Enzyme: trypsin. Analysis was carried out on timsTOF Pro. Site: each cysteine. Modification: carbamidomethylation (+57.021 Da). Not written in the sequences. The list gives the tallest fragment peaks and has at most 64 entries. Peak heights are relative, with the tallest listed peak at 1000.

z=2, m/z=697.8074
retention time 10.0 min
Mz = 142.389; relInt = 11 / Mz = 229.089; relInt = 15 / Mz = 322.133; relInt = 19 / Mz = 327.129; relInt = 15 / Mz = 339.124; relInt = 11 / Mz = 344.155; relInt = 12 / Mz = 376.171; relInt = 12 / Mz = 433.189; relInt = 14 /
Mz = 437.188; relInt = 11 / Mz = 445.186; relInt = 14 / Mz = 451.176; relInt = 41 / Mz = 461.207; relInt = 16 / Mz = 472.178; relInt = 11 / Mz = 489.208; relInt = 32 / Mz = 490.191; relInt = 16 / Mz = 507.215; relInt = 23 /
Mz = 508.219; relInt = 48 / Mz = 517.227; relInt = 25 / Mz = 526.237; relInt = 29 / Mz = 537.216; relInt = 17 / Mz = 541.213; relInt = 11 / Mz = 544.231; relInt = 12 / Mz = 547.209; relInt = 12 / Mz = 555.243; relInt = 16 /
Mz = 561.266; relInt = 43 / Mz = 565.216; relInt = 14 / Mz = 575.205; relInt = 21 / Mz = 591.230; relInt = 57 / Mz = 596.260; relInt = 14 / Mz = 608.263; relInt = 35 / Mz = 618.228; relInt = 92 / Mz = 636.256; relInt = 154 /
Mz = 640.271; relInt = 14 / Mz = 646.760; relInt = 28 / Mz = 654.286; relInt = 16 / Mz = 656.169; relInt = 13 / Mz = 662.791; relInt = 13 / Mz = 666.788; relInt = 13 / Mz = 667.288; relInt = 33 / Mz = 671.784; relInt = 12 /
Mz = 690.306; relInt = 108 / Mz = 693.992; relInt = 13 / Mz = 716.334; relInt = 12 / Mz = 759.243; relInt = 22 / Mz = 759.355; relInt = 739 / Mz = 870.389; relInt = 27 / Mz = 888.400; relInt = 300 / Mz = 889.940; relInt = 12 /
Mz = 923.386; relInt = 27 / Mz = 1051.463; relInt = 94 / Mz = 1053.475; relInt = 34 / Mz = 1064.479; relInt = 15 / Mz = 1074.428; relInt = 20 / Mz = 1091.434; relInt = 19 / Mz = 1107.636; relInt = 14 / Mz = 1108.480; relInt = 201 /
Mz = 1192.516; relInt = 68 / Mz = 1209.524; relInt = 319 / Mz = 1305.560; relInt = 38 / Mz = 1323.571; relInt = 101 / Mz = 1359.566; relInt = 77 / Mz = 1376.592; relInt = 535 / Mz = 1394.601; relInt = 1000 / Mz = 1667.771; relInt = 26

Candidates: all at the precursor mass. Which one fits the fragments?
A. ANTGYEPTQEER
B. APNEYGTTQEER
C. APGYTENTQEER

A; ANTGYEPTQEER. Matched b and y ions: 11 for A, 2 for B and 2 for C.

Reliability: 0.99
Peak identities: b4-NH3 at 327.129; b4 at 344.155; internal TGYE at 451.176; b5-H2O at 489.208; b5-NH3 at 490.191; b5 at 507.215; y8-H2O++ at 517.227; y8++ at 526.237; y4-NH3 at 544.231; y4 at 561.266; y10-H2O++ at 596.260; a6 at 608.263; b6 at 636.256; y6 at 759.355; y7-H2O at 870.389; y7 at 888.400; y8 at 1051.463; b10-NH3 at 1074.428; y9 at 1108.480; y10-NH3 at 1192.516; y10 at 1209.524; y11-H2O at 1305.560; y11 at 1323.571; p at 1394.601